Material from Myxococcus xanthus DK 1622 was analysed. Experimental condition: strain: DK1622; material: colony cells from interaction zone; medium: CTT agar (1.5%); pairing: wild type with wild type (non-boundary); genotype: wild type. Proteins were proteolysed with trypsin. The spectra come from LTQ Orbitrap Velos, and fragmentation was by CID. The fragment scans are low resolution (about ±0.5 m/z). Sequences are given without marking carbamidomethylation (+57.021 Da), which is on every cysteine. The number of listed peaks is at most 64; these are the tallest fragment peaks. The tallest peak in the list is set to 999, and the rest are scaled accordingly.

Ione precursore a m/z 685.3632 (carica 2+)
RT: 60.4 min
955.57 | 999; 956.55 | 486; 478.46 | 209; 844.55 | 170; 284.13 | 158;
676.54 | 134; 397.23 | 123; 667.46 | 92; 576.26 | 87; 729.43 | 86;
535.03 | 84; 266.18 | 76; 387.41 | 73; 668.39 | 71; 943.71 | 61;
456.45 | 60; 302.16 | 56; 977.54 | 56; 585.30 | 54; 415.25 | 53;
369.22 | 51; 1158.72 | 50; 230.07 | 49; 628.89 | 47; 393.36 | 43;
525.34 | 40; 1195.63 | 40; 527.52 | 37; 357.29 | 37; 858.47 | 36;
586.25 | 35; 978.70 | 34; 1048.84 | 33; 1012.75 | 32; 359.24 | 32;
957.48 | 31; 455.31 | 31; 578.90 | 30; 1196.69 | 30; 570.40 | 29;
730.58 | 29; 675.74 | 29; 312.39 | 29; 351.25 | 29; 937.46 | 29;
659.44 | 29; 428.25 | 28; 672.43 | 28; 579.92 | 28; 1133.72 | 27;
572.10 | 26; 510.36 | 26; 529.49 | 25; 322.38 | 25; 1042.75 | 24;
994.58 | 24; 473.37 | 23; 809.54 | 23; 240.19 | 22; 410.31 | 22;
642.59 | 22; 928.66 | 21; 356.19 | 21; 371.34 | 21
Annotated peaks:
312.39  y2 +HR
525.34  y4 +NV
672.43  y5 +F
729.43  y6 +G
858.47  y7 +E
955.57  y8 +P
478.46  y8^2
535.03  y9^2 +L
302.16  b3 +LST
415.25  b4 +L
1195.63  b11
937.46  y8-H2O
576.26  y10-H2O^2
284.13  b3-H2O
397.23  b4-H2O
387.41  a4
676.54  precursor-H2O^2
730.58  y6 iso1
956.55  y8 iso1
1196.69  b11 iso1
Top hit: LSTLPEGFNVHR
How sure: 99%
Chemical formula: C61H96N18O18
Mass error: -2.3 ppm
Bond coverage: 8 of 11
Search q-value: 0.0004
Source protein: oxoglutarate dehydrogenase (succinyl-transferring) (sucA, Q1CZK3)
Neutral mass: 1368.712 Da